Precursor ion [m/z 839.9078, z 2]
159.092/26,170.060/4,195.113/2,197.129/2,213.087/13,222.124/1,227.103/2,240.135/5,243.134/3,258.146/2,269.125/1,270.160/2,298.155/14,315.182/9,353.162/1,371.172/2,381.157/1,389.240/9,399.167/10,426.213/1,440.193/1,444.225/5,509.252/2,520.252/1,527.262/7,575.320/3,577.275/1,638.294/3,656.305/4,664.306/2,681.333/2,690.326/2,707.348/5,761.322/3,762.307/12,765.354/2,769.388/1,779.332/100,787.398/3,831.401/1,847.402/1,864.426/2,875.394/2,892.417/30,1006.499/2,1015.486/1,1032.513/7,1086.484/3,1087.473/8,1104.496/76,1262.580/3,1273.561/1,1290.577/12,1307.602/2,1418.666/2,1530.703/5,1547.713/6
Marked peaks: imm. W = 159.092 | internal PD = 213.087 | internal KE-H2O = 240.135 | y2-H2O = 243.134 | internal KE = 258.146 | b2-NH3 = 269.125 | internal WK = 315.182 | y3 = 389.240 | internal PDW = 399.167 | internal WKE-H2O = 426.213 | internal WKE = 444.225 | b4 = 520.252 | internal PDWK = 527.262 | y4 = 575.320 | b5 = 577.275 | internal PDWKE = 656.305 | b6 = 664.306 | b7-H2O = 761.322 | b7-NH3 = 762.307 | b13-H2O^2+ = 765.354 | y6-H2O = 769.388 | b7 = 779.332 | y6 = 787.398 | precursor-NH3^2+ = 831.401 | a8 = 864.426 | b8-NH3 = 875.394 | b8 = 892.417 | b10-H2O = 1086.484 | b10-NH3 = 1087.473 | b10 = 1104.496 | a11 = 1262.580 | b11-NH3 = 1273.561 | b11 = 1290.577 | b12 = 1418.666 | b13 = 1547.713
Best candidate: RESFGSDIPDWKEL
Reliability: secure, 99%
Formula: C75H111N19O25
Theoretical neutral mass: 1677.7999 Da
Bond coverage: 9 of 13
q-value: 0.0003
From protein: UDP-glucuronosyltransferase (ugt-26, H2KYQ0)
Taxon: Caenorhabditis elegans
Order taken from the database: R1-F4, P9-D10

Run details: The biological material was derived from Caenorhabditis elegans. Sample conditions: strain: syp-4::ha(ie29); gfp::cosa-1(meIs8); genotype: HA-tagged SYP-4, GFP-tagged COSA-1; material: meiotic nuclei from germline; time: young adult (48 hours after L1); medium: peptone-enriched nematode growth medium with E. coli OP50; treatment: bait: anti-HA antibody (SYP-4::HA); extract: anti-HA immunoprecipitation, in-gel digestion. Proteins were proteolysed with chymotrypsin.